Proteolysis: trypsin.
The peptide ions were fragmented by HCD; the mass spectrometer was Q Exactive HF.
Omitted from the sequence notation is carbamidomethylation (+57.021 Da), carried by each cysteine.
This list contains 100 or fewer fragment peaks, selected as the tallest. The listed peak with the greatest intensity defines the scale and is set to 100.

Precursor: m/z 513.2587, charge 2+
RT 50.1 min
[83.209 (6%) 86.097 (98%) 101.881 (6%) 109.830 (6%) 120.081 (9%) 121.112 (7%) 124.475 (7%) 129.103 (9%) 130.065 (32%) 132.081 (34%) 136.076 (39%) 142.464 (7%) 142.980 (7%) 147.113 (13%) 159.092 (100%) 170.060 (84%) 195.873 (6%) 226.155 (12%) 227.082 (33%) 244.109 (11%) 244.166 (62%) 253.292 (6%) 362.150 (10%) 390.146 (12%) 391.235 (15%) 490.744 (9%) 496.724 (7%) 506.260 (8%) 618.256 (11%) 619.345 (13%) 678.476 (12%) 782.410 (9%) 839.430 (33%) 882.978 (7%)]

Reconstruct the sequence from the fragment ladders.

The neutral mass is 1024.503 Da for the 2+ precursor at m/z 513.2587.

The y series goes from the C-terminus, and its starting value is water plus a proton (19.018):
y1 147.113: +128.095 = K
y2 244.166: +97.053 = P
y3 391.235: +147.069 = F
y4 506.260: +115.025 = D
y5 619.345: +113.085 = L/I
y6 782.410: +163.065 = Y
y7 839.430: +57.020 = G
Difference between MH+ and the last y ion: 186.08 = W

Matched to WGYIDFPK, 1024.502 Da calc. Telling L from I takes more than these masses.

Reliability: very strong
Peaks accounted for:
ion	m/z
immonium L/I	86.097
immonium F	120.081
y1-18	129.103
immonium Y	136.076
y1	147.113
immonium W	159.092
y2-18	226.155
b2	244.109
y2	244.166
y3	391.235
y4	506.260
y5	619.345
y6	782.410
y7	839.430